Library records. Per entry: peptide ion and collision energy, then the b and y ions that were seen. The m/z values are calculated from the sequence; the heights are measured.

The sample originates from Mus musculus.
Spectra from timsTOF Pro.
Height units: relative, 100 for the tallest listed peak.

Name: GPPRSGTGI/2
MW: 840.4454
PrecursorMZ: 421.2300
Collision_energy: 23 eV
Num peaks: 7
408.235 8 b4
495.267 10 b5
552.289 8 b6
590.326 8 y6
653.337 16 b7
687.378 100 y7
710.358 25 b8

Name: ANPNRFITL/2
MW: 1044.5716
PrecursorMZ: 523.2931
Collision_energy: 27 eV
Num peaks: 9
346.234 21 y3
553.284 11 b5
649.403 23 y5
700.353 39 b6
763.446 17 y6
813.437 49 b7
860.499 100 y7
914.484 29 b8
974.542 12 y8

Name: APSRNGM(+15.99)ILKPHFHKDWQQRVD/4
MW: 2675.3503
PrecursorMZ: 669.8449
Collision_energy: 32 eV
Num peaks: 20
365.669 74 b7++
422.211 79 b8++
478.753 81 b9++
517.273 54 y4
537.770 32 y8++
542.800 79 b10++
583.295 73 b6
645.331 36 y5
659.856 65 b12++
730.330 59 b7
796.889 58 y12++
801.920 59 b14++
831.411 25 y6
843.414 48 b8
860.937 100 y13++
917.479 50 y14++
946.438 69 y7
956.498 21 b9
1074.533 19 y8
1084.593 46 b10

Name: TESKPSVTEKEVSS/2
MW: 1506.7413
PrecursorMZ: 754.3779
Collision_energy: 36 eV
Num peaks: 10
318.130 100 b3
446.225 57 b4
549.288 48 y5
630.309 30 b6
678.330 45 y6
729.378 16 b7
779.378 46 y7
830.425 24 b8
959.468 38 b9
1062.531 28 y10